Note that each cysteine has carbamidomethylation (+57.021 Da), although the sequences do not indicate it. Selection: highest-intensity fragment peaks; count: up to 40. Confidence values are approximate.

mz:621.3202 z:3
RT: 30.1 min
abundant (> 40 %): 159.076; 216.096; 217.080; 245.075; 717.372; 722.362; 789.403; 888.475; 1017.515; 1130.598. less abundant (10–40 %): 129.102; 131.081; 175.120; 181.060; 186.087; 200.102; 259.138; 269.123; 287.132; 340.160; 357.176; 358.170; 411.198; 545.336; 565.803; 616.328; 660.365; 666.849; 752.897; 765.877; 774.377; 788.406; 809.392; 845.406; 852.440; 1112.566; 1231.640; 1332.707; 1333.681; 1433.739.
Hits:
* TGGAAATTTIEVEDEKLR, near certain
Modified residues: none
Monoisotopic mass: 1860.9429 Da
Precursor error: -2.2 ppm
Share of listed intensity explained: 83%
Source protein: DZF domain-containing protein (zfr-1, E9RKC7)
Location: 285-302
Peak assignments: a2 131.081, b2 159.076, y1 175.120, int GGA 186.087, int GAA 200.102, b3 216.096, int ED-CO 217.080, int ED 245.075, a4 259.138, b4-H2O 269.123, b4 287.132, b5-H2O 340.160, b5 358.170, b6-H2O 411.198, y4 545.336, y9 2+ 565.803, y10 2+ 616.328, y5 660.365, y11 2+ 666.849, y12 2+ 717.372, y13 2+ 752.897, y14 2+ 788.406, y6 789.403, y16 2+ 852.440, y7 888.475, y8 1017.515, y9 1130.598, y10 1231.640, y11 1332.707, y12 1433.739

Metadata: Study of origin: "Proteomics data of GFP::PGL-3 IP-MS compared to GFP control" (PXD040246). Sample source (organism): Caenorhabditis elegans. Sample details: material: embryos; treatment: heat stress (26 °C); extract: GFP-Trap immunoprecipitation. The proteins underwent trypsin digestion. Measured on Orbitrap Exploris 480 (HCD).